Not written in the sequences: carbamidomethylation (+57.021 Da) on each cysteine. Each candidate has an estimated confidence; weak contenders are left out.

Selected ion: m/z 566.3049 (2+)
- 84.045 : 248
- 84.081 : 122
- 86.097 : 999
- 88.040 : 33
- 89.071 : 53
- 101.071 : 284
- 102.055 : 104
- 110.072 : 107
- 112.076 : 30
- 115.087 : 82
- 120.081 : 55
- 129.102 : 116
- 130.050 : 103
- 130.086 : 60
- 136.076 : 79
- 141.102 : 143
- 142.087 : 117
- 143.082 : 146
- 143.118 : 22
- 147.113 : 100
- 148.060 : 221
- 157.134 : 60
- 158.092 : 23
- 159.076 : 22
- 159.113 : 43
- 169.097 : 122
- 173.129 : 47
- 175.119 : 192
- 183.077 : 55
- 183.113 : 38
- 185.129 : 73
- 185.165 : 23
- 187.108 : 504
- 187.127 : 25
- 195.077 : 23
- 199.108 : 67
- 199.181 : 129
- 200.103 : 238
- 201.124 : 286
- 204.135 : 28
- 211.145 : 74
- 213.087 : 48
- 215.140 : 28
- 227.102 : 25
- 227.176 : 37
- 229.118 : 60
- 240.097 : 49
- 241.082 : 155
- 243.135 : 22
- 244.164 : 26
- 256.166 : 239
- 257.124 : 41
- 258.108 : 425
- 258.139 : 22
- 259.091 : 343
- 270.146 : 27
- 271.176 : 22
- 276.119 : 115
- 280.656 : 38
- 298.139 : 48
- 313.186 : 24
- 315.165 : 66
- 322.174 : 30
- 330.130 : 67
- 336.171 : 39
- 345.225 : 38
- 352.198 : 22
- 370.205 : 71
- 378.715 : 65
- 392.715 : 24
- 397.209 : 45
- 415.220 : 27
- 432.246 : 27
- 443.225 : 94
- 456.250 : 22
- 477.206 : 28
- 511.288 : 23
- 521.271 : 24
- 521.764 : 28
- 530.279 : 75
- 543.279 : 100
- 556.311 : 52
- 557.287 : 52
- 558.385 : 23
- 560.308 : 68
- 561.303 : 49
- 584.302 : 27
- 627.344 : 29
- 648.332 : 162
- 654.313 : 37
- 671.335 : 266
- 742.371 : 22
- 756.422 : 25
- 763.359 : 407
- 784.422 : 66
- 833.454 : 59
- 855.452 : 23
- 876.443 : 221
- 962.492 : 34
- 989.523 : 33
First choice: AALIDSSEVAR
Probability: 99%
Runners-up: nothing close
Mods: none | Explained intensity: 31% | Bonds covered: 7 of 10 | Protein: FERM domain-containing protein (tln-1, G5EGK1) | Position in protein: 1474-1484
Annotated peaks:
84.045: E-H2O immonium
86.097: L/I immonium
88.040: D immonium
102.055: E immonium
115.087: a2
143.082: b2
158.092: y1-NH3
175.119: y1
256.166: b3
345.225: y3
561.303: y5
648.332: y6
763.359: y7
876.443: y8
989.523: y9

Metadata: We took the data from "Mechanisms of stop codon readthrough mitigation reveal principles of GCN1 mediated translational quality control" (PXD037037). Species in the dataset: Caenorhabditis elegans and Homo sapiens. Proteins were subjected to digestion with trypsin. Instrument: Q Exactive HF; fragmentation: HCD.